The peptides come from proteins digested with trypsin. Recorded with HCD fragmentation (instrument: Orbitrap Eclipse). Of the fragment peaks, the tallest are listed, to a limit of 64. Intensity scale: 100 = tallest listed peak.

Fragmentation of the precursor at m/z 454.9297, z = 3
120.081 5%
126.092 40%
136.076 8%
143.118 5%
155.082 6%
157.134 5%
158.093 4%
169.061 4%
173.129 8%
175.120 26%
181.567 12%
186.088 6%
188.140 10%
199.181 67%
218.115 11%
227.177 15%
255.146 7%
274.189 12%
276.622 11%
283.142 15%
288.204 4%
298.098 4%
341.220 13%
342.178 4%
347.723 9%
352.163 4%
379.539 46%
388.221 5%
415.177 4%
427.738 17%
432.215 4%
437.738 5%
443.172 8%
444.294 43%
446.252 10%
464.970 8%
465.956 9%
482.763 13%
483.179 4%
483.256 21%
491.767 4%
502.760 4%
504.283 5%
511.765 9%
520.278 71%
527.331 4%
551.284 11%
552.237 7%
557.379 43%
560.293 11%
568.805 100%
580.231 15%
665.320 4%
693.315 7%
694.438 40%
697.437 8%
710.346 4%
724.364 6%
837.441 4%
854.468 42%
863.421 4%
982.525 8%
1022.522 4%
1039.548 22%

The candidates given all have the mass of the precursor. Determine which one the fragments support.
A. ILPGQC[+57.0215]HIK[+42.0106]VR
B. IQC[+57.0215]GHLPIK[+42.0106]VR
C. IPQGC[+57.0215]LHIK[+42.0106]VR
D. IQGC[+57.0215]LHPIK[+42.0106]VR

ILPGQC[+57.0215]HIK[+42.0106]VR (A). b and y ions matched: 14 for A, 4 for B, 6 for C and 4 for D.

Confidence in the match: 99%
Annotated peaks:
  126.09 imm(K(ac)-NH3)
  143.12 imm(K(ac))
  155.08 internal-PG
  158.09 y1-NH3
  175.12 y1
  186.09 internal-GQ
  199.18 a2
  227.18 b2
  274.19 y2
  283.14 internal-PGQ
  298.10 internal-C[+57.0215]H
  347.72 y5²⁺
  379.54 y9³⁺
  427.74 y6²⁺
  443.17 internal-PGQC[+57.0215]
  444.29 y3
  483.18 internal-GQC[+57.0215]H
  483.26 y7-NH3²⁺
  491.77 y7²⁺
  511.77 y8-NH3²⁺
  520.28 y8²⁺
  557.38 y4
  560.29 y9-NH3²⁺
  568.81 y9²⁺
  580.23 internal-PGQC[+57.0215]H
  693.32 internal-PGQC[+57.0215]HI
  694.44 y5
  837.44 y6-NH3
  854.47 y6
  982.53 y7
  1022.52 y8-NH3
  1039.55 y8